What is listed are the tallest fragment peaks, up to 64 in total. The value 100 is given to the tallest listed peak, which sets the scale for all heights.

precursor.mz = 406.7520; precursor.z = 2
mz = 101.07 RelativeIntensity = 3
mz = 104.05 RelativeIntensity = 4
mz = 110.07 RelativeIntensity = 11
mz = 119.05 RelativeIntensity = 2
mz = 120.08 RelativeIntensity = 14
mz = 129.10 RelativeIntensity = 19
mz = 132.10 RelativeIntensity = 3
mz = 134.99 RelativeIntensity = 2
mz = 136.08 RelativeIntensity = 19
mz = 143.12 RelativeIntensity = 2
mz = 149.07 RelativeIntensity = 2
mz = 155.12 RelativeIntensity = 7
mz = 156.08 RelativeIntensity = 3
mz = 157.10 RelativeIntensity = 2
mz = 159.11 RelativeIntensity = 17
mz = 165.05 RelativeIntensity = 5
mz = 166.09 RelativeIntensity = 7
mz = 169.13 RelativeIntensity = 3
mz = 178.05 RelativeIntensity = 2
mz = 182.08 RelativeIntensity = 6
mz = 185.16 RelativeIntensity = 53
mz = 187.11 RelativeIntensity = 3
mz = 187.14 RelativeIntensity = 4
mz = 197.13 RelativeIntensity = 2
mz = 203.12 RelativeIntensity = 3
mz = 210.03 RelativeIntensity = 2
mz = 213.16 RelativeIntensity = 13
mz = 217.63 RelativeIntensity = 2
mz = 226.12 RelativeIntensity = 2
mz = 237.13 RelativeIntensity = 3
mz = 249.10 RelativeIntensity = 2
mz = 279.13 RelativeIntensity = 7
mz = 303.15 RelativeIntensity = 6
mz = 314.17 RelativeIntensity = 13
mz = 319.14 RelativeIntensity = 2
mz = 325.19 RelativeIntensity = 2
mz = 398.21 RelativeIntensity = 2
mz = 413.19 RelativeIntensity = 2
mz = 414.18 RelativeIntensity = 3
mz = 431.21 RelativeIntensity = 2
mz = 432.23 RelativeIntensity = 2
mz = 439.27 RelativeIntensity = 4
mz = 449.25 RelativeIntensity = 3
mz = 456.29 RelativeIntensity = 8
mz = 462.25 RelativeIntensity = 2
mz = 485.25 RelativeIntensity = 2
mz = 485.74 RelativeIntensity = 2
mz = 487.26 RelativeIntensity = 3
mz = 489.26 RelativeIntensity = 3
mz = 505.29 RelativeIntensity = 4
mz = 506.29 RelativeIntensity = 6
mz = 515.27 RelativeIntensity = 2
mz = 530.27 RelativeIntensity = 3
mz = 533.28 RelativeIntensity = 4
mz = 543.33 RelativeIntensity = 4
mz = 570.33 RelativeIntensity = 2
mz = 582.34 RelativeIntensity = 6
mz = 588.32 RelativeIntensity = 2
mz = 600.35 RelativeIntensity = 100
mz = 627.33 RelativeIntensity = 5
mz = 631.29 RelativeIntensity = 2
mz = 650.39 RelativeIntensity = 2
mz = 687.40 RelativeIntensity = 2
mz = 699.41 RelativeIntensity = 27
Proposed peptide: IVGSPRAL
Probability: 0.99
Modified residues: none; Theoretical neutral mass: 811.4916 Da; Precursor error: -2.6 ppm; Protein match: Myeloid-associated differentiation marker (MYADM, Q96S97); Location: 25-32; Measured neutral mass: 811.489 Da
Ion assignments:
m/z 132.10: y1+
m/z 456.29: y4+
m/z 543.33: y5+
m/z 600.35: y6+
m/z 699.41: y7+
m/z 213.16: b2+
m/z 439.27: y4-NH3+
m/z 582.34: y6-H2O+
m/z 185.16: a2+
m/z 129.10: internal-VG-CO
m/z 157.10: internal-VG

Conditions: Sampled organism(s): Homo sapiens. The sample: material: prefrontal cortex, sarkosyl-insoluble filament extract; clinical group: FTLD-TDP type C; extract: sarkosyl-insoluble, chymotrypsin digest; fraction: 2. The peptides come from proteins digested with chymotrypsin. Instrument: Q Exactive Plus; fragmentation: HCD.